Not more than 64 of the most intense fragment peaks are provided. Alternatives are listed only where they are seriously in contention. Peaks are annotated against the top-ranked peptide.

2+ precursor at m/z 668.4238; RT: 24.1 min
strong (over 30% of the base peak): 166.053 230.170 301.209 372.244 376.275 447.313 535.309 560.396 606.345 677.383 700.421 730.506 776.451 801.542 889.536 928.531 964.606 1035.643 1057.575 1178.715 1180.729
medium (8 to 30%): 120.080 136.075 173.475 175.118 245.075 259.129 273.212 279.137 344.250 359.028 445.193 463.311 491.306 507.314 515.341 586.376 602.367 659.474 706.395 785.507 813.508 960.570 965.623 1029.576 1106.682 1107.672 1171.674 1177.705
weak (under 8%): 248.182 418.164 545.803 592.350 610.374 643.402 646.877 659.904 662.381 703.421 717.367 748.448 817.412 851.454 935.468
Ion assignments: 136.075 -> Y immonium; 230.170 -> intact tag; 273.212 -> a1; 301.209 -> b1; 344.250 -> a2; 372.244 -> b2; 376.275 -> y1; 447.313 -> y2; 507.314 -> a3; 535.309 -> b3; 560.396 -> y3; 606.345 -> b4; 659.474 -> y4; 659.904 -> precursor-NH3(2+); 677.383 -> b5; 730.506 -> y5; 776.451 -> b6; 801.542 -> y6; 889.536 -> b7; 960.570 -> b8; 964.606 -> y7; 1035.643 -> y8
Candidates, best first:
* (+229.16)-AAYAAVLAK(+229.16) (almost certain, 99%)
Modifications: a TMT 6/10/11-plex tag on the N-terminus and a TMT 6/10/11-plex tag on K9; Elemental formula: C57[13C]8H108N12[15N]2O15; Precursor error: +0.2 ppm; Cleavages seen: 8 of 8; Protein match: SAP domain-containing protein (CHLRE_15g635650v5, A0A0M5MUP5); Neutral mass: 1334.833 Da

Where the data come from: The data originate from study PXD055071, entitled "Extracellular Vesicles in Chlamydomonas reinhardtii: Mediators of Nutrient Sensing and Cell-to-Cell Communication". Origin (species): Chlamydomonas reinhardtii. Recorded for this sample: material: extracellular vesicles from culture medium. The peptides come from proteins digested with trypsin. Acquired on Orbitrap Fusion with HCD.